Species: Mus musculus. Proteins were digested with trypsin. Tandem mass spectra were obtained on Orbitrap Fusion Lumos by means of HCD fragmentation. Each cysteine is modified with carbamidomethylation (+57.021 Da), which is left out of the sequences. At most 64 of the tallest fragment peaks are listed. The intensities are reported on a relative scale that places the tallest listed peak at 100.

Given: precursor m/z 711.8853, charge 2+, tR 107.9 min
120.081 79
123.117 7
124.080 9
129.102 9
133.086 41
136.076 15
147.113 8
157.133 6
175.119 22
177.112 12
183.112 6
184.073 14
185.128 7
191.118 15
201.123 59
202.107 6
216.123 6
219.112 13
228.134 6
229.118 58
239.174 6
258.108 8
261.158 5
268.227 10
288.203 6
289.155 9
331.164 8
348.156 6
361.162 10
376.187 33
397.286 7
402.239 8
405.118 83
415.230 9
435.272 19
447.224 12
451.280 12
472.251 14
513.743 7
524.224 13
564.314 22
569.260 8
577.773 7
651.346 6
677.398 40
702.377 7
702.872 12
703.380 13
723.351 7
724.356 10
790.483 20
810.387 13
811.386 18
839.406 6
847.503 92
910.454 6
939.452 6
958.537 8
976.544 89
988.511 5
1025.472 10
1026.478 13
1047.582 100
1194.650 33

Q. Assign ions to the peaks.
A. 175.119 y1 +R, 288.203 y2 +L, 435.272 y3 +F, 564.314 y4 +E, 677.398 y5 +L, 790.483 y6 +L, 847.503 y7 +G, 976.544 y8 +E, 1047.582 y9 +A, 1194.650 y10 +F, 229.118 b2 +DL, 376.187 b3 +F, 447.224 b4 +A, 958.537 y8-H2O, 201.123 a2, 191.118 int FA-CO, 219.112 int FA, 258.108 int AEG, 261.158 int LF, 348.156 int FAE, 120.081 immonium F

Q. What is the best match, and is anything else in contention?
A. DLFAEGLLEFLR
Confidence: 99%

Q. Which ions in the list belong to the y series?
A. y1, y2, y3, y4, y5, y6, y7, y8, y9 and y10.

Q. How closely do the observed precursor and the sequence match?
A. Calculated m/z: 711.8850; error: +0.4 ppm.

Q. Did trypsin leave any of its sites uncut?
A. No missed cleavages.

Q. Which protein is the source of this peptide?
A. SNARE-associated protein Snapin (Snapin, Q9Z266), residues 23 to 34.